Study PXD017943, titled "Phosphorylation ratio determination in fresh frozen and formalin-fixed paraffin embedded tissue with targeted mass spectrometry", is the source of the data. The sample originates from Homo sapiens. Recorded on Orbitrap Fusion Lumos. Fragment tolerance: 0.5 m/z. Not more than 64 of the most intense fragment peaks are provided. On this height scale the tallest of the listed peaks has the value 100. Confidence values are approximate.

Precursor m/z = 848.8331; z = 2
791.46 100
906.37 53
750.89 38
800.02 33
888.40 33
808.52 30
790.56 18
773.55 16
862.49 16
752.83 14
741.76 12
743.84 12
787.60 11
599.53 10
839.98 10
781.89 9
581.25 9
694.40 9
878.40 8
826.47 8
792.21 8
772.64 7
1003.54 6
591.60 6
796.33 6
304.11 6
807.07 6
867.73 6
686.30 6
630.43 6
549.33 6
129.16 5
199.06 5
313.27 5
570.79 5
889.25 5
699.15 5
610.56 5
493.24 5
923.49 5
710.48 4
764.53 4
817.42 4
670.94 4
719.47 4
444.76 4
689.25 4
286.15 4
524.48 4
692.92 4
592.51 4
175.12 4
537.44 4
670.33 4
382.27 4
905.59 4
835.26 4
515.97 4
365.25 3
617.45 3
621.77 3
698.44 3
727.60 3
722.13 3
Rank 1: RRS[Phospho]S[Phospho]STAPPTSSESS (leaning, 65%); else RRS[Phospho]SS[Phospho]TAPPTSSESS (doubtful, 15%); else RRSS[Phospho]S[Phospho]TAPPTSSESS (doubtful, 10%)
Protein: Small conductance calcium-activated potassium channel protein 2 (KCNN2, Q9H2S1)
Residues: 565-579
Organism: Homo sapiens
Identified fragments (best match): y7 694.40 | y8 791.46 | y9 862.49 | b2 313.27 | b7 906.37 | b8 1003.54 | b13²⁺ 752.83 | y2-H2O 175.12 | y3-H2O 304.11 | b3-H3PO4 382.27 | b4-H3PO4 549.33 | b6-H2O 817.42 | b7-H3PO4 808.52 | b7-H2O 888.40 | b8-H3PO4 905.59 | b13-H2O²⁺ 743.84 | b14-H2O²⁺ 787.60 | a1 129.16 | a7 878.40 | precursor-H3PO4²⁺ 800.02 | precursor-H2O²⁺ 839.98 | b7-H2O isotope 889.25